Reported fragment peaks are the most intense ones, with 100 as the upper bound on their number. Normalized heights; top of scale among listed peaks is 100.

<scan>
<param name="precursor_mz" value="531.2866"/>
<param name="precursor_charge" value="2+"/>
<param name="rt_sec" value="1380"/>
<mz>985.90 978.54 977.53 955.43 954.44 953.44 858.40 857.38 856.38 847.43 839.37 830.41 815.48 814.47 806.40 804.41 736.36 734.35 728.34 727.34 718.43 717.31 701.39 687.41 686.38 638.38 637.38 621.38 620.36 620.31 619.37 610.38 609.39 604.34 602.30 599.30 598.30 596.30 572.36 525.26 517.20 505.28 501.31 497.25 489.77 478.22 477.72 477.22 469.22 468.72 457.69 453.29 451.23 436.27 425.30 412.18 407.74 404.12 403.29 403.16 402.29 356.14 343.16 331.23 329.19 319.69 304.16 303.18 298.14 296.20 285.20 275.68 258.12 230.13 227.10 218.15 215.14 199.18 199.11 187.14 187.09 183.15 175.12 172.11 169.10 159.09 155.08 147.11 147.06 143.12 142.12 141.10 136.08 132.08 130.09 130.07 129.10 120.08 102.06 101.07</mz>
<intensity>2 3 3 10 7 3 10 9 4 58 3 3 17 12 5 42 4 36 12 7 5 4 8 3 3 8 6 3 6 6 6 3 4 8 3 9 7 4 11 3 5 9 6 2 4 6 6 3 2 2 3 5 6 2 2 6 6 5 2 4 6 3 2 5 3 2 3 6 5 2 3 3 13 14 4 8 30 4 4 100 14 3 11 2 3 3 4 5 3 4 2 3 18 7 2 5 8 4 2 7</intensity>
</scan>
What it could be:
#1 TLLNDC[+71.0371]LAK: 0.90
Modifications: propionamide on C6
Formula: C45H80N12O15S
Precursor error: -0.0 ppm
Intensity explained: 38%
Backbone bonds with an ion: 7 of 8
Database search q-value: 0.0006
Source protein: Sel1 domain protein repeat-containing protein (Amuc_2163, B2UPU2)
Measured neutral mass: 1060.559 Da
Identified fragments: 187.14 = a(2); 847.43 = y(7); 734.35 = y(6); 215.14 = b(2); 505.28 = y(4); 218.15 = y(2); 129.10 = y(1)-18; 620.31 = y(5); 331.23 = y(3); 404.12 = int NDC[+71.0371]; 517.20 = int LNDC[+71.0371]; 147.11 = y(1); 403.16 = int DC[+71.0371]L; 717.31 = y(6)-17; 602.30 = y(5)-18; 830.41 = y(7)-17; 343.16 = int LND; 130.09 = y(1)-17

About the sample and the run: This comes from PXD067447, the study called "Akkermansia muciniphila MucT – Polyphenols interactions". Organism(s): Akkermansia muciniphila ATCC BAA-835. Conditions of this sample: strain: MucT (ATCC BAA-835); material: cells; medium: basal medium; treatment: vehicle control; time: 21 h. Protein cleavage by trypsin. Recorded with HCD fragmentation (instrument: Orbitrap Exploris 480).